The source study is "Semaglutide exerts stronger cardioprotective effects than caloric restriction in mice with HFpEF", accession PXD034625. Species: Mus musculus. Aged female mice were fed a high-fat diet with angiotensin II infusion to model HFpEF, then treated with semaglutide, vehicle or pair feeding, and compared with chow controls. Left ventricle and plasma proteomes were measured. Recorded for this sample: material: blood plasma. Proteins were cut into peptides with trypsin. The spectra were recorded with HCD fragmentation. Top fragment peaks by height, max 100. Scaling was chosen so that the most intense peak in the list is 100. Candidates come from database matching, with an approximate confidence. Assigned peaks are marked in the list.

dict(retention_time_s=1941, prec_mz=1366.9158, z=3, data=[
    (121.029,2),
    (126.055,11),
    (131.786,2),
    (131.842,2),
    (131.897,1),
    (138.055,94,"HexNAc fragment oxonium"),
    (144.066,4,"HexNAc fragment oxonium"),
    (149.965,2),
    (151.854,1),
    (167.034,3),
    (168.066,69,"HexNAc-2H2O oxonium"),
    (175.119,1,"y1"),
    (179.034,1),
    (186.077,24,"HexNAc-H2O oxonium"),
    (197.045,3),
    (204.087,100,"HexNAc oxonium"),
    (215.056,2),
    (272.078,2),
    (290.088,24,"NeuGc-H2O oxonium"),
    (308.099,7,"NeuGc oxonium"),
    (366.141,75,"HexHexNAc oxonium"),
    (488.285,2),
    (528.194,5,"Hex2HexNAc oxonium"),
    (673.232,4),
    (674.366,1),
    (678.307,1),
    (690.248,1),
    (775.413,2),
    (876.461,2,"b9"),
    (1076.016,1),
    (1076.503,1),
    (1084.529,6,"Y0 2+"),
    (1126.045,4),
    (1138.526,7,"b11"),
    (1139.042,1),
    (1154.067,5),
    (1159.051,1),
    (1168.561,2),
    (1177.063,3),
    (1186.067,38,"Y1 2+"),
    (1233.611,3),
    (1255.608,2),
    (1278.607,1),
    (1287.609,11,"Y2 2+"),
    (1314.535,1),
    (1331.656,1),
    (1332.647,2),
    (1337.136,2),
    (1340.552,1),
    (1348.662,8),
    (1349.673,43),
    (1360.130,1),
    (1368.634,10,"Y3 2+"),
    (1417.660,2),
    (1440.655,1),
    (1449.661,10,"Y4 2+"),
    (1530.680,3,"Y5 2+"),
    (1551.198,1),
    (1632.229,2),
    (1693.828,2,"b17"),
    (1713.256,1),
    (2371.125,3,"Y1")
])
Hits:
1. YKGTAGNALM(ox)DGASQLVGEN(HexNAc4Hex5NeuGc1)R at M+1: 90%
Formula: C162H265N33O87S | Explained intensity: 78% | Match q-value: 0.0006 | Observed mass: 4097.726 Da (M+1 peak) | Order not shown by the fragments: Y1-L9, M10-D11, G12-V17, G18-N20